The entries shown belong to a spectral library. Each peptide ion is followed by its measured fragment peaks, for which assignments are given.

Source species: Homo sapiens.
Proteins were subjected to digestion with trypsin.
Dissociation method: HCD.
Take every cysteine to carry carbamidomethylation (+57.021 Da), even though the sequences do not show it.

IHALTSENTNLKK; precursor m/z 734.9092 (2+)
105.066 4
110.072 27 immonium H
129.102 37 y1-H2O
130.086 4 y1-NH3
133.044 2
147.113 11 y1
157.134 2
166.061 57
175.119 6
178.134 4
181.108 5 internal-HA-CO
207.161 2
209.104 18 internal-HA
213.033 2
216.097 1 internal-NT
218.150 2
221.930 9
223.156 20 a2
226.119 1
234.124 33
242.188 2 internal-LK
248.070 5
251.150 100 b2
257.197 1 y2-H2O
260.070 1
275.207 9 y2
288.204 4
304.177 6 b3-H2O
304.824 2
322.188 55 b3
350.184 2
388.292 4 y3
405.225 1
407.278 2 a4
435.205 2
435.273 7 b4
502.337 3 y4
588.318 1
603.384 2 y5
620.248 1
631.325 7
659.296 1
669.359 5 y12-H2O^2
669.862 7 y12-NH3^2
670.389 9
678.369 27 y12^2
717.410 6
813.368 2
927.445 2
933.503 10 y8
944.451 2
945.476 2
1017.541 2
1034.548 25 y9
1036.527 2
1081.518 8 b10
1090.564 2
1129.630 1 y10-H2O
1141.423 5
1147.633 29 y10
1194.610 6 b11
1200.656 5 y11-H2O
1201.650 6 y11-NH3
1218.670 66 y11
Posterior probability: 0.99

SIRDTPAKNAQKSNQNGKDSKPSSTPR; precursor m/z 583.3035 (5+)
129.102 81
157.097 3 internal-PS-CO
158.092 3 y1-NH3
173.129 6 a2
185.092 4 internal-PS
198.124 4 internal-KS-H2O
216.134 16 internal-KS
255.145 3 y2-NH3
272.172 4 y2
297.192 3 internal-PAK
304.661 3
313.667 5 y6-H2O^2
314.147 2 internal-NAQ
322.672 100 y6^2
335.680 6 b6^2
373.220 3 y3
386.720 3 y7^2
430.236 24 y8^2
435.246 3 b8^2
460.252 12 y4
472.252 13 b4
483.263 4 b9-H2O^2
483.756 5 b9-NH3^2
487.749 4 y9^2
492.268 8 b9^2
511.760 5
512.011 6
527.787 3 b10^2
529.273 2 y5-H2O
534.934 2 y15^3
543.785 3
544.035 3
547.285 14 y5
563.794 6
564.043 6
568.049 21
568.299 25
573.300 6 b5
574.701 3
574.901 2
576.301 4
576.499 6
576.699 5
576.899 3
579.704 12 prec-H2O^5
579.903 34 prec-NH3^5
580.102 40 prec-NH3^5+i
580.303 30 y11^2
580.502 13
592.311 3
592.559 3
611.067 3
611.317 4
637.328 3 y12^2
643.995 3 y18^3
644.335 40 y6
679.677 3
682.009 8 y19^3
685.349 9 b19^3
700.844 2
713.393 3 a7
741.387 13 b7
757.058 8 b21^3
869.484 3 b8
Posterior probability: 0.99